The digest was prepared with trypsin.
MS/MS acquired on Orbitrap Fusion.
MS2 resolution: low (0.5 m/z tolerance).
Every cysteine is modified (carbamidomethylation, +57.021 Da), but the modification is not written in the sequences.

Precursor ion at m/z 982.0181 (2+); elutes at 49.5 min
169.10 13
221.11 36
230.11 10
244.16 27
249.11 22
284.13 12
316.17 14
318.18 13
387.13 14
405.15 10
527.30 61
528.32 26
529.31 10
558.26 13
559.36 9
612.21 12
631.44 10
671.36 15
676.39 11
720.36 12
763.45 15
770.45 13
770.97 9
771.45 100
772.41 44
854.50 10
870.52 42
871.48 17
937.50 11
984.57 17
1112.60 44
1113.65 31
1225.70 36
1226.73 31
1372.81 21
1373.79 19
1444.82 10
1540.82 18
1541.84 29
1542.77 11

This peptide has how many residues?
Number of residues: 18.

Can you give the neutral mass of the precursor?
The calculation (m/z − 1.00728) × 2 returns 1962.022 Da.

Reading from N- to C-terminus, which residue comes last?
K = lysine.

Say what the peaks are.
244.16 [y2], 527.30 [y5], 771.45 [y7], 870.52 [y8], 1112.60 [y10], 1225.70 [y11], 1372.81 [y12], 1540.82 [y14], 770.97 [y14++], 249.11 [b2], 318.18 [b3-H2O], 405.15 [b4-H2O], 720.36 [b7-H2O], 221.11 [a2], 528.32 [y5 isotope], 772.41 [y7 isotope], 871.48 [y8 isotope], 1113.65 [y10 isotope], 1226.73 [y11 isotope], 1373.79 [y12 isotope]

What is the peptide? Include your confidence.
TFSSPAFIEIVPFPGEPK
How sure: 99%

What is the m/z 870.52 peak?
The peak at m/z 870.52 is the ion y8, which here means the last 8 residues (VPFPGEPK), charge 1+.

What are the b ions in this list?
b2.

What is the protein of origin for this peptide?
Uncharacterized protein (Nmar_0956, A9A2E1), residues 77 to 94.

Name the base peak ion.
m/z 771.45 = y7; the last 7 residues (PFPGEPK), charge 1+.